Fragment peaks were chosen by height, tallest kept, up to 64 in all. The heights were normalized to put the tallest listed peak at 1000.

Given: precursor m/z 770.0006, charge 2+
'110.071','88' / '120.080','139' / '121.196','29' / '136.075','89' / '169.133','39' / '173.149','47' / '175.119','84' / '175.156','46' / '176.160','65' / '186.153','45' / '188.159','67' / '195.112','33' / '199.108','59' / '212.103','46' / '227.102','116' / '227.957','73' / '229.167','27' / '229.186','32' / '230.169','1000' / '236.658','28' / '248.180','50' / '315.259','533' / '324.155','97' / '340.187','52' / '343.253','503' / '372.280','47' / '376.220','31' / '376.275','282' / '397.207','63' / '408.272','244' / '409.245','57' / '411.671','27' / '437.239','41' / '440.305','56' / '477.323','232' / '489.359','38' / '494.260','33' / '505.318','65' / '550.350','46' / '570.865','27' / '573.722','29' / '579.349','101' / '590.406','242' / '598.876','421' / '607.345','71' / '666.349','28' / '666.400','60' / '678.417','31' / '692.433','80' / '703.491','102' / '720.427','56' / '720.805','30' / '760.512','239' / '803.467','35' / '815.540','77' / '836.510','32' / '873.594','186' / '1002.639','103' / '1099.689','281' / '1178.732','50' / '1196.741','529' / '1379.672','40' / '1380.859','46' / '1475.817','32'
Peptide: (tmt)-LPPELGLLTK(tmt) 99%
Mods: a TMT 6/10/11-plex tag on the N-terminus and a TMT 6/10/11-plex tag on K10
Formula: C67[13C]8H129N13[15N]2O18
Calculated mass: 1537.9849 Da
Precursor error: +1.1 ppm
Cleavages seen: 9 of 9
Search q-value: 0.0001
Observed mass: 1537.987 Da
Residues the ladder does not order: none
Peak annotations: 195.112 (internal PP) | 199.108 (internal PE-CO) | 227.102 (internal PE) | 230.169 (cleaved tag) | 315.259 (a1) | 324.155 (internal PPE) | 340.187 (internal PEL) | 343.253 (b1) | 376.275 (y1) | 397.207 (internal PELG) | 437.239 (internal PPEL) | 440.305 (b2) | 477.323 (y2) | 494.260 (internal PPELG) | 550.350 (y8²⁺) | 590.406 (y3) | 598.876 (y9²⁺) | 607.345 (internal PPELGL) | 666.400 (b4) | 703.491 (y4) | 760.512 (y5) | 836.510 (b6) | 873.594 (y6) | 1002.639 (y7) | 1099.689 (y8) | 1178.732 (y9-H2O) | 1196.741 (y9)

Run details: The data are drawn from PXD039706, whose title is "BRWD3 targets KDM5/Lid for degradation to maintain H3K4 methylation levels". The sample comes from Drosophila melanogaster. Conditions of this sample: material: embryos; time: 18-24 h after egg laying; extract: anti-HA immunoprecipitation; mixed conditions: BRWD3-HA IP and Oregon-R control IP, 3 replicates each. The digestion used trypsin. Recorded with HCD fragmentation (instrument: Orbitrap Fusion).